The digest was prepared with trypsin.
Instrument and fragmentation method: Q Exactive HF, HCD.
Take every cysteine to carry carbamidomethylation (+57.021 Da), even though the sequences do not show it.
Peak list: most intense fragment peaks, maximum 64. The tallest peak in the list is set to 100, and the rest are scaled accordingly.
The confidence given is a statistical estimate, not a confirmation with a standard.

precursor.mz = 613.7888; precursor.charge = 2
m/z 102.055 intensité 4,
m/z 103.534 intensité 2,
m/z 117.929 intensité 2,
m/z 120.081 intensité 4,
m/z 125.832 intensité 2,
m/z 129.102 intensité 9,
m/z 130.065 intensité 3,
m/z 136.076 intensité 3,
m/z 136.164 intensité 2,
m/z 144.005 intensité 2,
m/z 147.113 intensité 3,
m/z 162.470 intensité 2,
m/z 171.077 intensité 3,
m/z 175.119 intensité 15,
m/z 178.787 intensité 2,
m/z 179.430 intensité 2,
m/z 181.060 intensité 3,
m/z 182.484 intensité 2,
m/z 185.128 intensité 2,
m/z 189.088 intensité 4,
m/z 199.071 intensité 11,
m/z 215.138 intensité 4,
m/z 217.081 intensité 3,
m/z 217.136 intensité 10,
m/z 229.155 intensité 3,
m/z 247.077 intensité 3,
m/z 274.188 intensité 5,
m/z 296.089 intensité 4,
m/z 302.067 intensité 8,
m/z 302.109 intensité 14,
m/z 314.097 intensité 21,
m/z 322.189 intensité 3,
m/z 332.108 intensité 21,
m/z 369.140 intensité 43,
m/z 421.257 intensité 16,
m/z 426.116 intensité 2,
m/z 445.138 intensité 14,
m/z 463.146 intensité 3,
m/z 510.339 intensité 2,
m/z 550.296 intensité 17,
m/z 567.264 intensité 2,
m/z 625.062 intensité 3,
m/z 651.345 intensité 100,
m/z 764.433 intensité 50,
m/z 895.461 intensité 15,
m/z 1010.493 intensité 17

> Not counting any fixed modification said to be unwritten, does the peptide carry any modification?
No modification to report.

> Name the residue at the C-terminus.
Residue: arginine (R).

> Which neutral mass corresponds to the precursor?
M = (m/z − 1.00728) × 2 = 1225.563 Da.

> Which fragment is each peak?
102.055 is a1 | 120.081 is F immonium | 175.119 is y1 | 189.088 is a2 | 199.071 is b2-H2O | 215.138 is int IT | 217.081 is b2 | 247.077 is int DM | 274.188 is y2 | 314.097 is b3-H2O | 332.108 is b3 | 421.257 is y3 | 445.138 is b4-H2O | 463.146 is b4 | 550.296 is y4 | 651.345 is y5 | 764.433 is y6 | 895.461 is y7 | 1010.493 is y8

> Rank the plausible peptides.
ESDMITEFVR
Assignment confidence: very high, 99%
Not ruled out: nothing close

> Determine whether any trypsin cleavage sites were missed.
Missed cleavages: none.

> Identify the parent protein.
Phosphoglucomutase (BSQ49_03095, A0A3Q8C8Z5, Liquorilactobacillus hordei), residues 169 to 178.

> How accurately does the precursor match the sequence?
We calculate m/z 613.7897, so the error is -1.5 ppm.